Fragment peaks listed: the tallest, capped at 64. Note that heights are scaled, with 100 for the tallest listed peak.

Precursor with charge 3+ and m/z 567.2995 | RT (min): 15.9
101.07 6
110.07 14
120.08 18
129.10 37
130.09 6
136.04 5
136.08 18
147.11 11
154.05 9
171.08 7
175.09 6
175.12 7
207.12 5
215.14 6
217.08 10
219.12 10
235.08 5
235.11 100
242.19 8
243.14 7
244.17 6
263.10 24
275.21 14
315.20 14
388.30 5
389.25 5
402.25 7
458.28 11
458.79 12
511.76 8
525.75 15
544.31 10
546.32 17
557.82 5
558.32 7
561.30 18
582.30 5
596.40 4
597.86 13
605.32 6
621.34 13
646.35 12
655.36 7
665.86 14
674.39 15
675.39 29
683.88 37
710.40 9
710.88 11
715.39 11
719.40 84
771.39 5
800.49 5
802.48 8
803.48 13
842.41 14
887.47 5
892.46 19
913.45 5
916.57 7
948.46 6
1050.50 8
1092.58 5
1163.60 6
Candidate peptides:
1. DFAGDDRVIDAHIKK (near certain, 99%)
Precursor mass error: +4.5 ppm
Backbone bonds with an ion: 7 of 14
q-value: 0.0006
From protein: Stage 0 sporulation protein A homolog (DEACI_1295, A0A8S0WF36)
Order taken from the database: D1-F2, D6-H12
Annotation: {"110.07": "immonium H", "120.08": "immonium F", "129.10": "y1-H2O+", "130.09": "y1-NH3+", "147.11": "y1+", "235.11": "a2+", "242.19": "int. IK", "263.10": "b2+", "275.21": "y2+", "388.30": "y3+", "561.30": "precursor-H2O+++", "597.86": "y10++", "655.36": "y11++", "683.88": "y12++", "710.40": "y13-H2O++", "710.88": "y13-NH3++", "719.40": "y13++"}

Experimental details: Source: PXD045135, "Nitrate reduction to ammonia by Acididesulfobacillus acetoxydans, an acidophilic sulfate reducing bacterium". The biological source of the sample is Acididesulfobacillus acetoxydans. The enzyme used for digestion was trypsin. Run on Orbitrap Exploris 480, fragmented with HCD.